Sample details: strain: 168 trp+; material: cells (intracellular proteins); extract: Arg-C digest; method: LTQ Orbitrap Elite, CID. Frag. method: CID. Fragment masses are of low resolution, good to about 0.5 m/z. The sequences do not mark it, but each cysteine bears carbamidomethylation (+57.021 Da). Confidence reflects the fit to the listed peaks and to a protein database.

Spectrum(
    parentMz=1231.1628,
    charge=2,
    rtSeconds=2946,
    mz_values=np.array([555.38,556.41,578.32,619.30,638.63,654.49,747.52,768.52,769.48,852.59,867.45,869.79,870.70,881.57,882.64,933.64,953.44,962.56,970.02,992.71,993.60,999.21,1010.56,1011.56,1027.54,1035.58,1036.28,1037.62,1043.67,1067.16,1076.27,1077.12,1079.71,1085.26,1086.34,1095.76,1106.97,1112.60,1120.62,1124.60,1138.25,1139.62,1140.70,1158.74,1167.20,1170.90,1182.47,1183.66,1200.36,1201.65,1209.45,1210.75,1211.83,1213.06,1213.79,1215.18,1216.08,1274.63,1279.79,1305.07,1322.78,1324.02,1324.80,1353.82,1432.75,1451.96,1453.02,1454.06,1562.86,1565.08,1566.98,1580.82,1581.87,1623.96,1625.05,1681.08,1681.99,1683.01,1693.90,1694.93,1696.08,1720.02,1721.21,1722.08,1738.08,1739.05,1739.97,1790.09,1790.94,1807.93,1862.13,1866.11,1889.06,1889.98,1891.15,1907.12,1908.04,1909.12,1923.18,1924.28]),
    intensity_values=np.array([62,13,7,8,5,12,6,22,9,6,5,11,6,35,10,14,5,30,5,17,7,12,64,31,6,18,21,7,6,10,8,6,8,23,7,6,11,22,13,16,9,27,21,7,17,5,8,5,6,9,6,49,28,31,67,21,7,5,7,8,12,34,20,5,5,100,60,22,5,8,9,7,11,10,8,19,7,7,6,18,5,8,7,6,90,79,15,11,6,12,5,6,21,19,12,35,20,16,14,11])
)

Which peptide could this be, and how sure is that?
1) EYVFGKGGGDKLAEELNVPLLGR, 99%

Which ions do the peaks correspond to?
555.38,y5+
556.41,y5+ M+1
578.32,b5-H2O+
654.49,y6+
768.52,y7+
769.48,y7+ M+1
867.45,a9+
869.79,y17++
881.57,y8+
882.64,y8+ M+1
933.64,y18++
992.71,y9-H2O+ or b10-H2O+
1010.56,b10+ or y9+
1035.58,y20++
1085.26,y21++
1120.62,b11-H2O+
1139.62,y10+
1140.70,y10+ M+1
1210.75,y11+
1211.83,y11+ M+1
1322.78,b13+
1324.02,y12+
1451.96,y13+
1453.02,y13+ M+1
1562.86,b15-H2O+
1566.98,y14+
1580.82,b15+
1623.96,y15+
1625.05,y15+ M+1
1681.08,y16+
1681.99,y16+ M+1
1693.90,b16+
1720.02,y17-H2O+
1721.21,y17-H2O+ M+1
1738.08,y17+
1739.05,y17+ M+1
1790.09,b17-H2O+
1807.93,b17+
1866.11,y18+
1889.06,b18-H2O+
1907.12,b18+
1908.04,b18+ M+1
1923.18,y19+
1924.28,y19+ M+1